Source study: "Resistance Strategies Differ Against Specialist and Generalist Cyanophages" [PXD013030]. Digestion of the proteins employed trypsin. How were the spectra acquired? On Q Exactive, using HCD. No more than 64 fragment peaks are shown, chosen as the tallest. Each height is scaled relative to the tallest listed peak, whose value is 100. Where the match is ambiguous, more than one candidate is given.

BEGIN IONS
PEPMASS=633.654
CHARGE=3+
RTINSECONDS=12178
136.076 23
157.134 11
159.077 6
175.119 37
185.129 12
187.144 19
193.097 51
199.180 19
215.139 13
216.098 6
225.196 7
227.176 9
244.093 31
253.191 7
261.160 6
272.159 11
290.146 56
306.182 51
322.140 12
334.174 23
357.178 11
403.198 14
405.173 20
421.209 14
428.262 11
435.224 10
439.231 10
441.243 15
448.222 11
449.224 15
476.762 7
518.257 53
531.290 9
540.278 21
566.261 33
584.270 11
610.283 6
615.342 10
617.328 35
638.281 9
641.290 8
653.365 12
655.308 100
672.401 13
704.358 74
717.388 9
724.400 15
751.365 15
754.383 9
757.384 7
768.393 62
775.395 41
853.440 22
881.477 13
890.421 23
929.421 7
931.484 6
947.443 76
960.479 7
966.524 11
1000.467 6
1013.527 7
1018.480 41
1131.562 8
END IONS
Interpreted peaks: 136.076: imm Y, 157.134: internal-AL-CO, 159.077: internal-AS, 175.119: y1, 185.129: internal-AL, 193.097: a1, 199.180: internal-LL-CO, 227.176: internal-LL, 244.093: internal-AGD, 290.146: y2, 306.182: a2, 322.140: internal-SYA, 334.174: b2, 357.178: internal-LAGD, 403.198: b3-H2O, 405.173: y3, 421.209: b3, 435.224: internal-ISYA, 518.257: y4, 566.261: b4-H2O, 584.270: b4, 617.328: y5, 655.308: b5, 704.358: y6, 757.384: y7-H2O, 768.393: b6, 775.395: y7, 881.477: b7, 890.421: y8, 947.443: y9, 1000.467: y10-H2O, 1018.480: y10, 1131.562: y11
Peptide: [Carbamidomethyl]-YISYALLAGDASVLDDR
Conf.: 0.55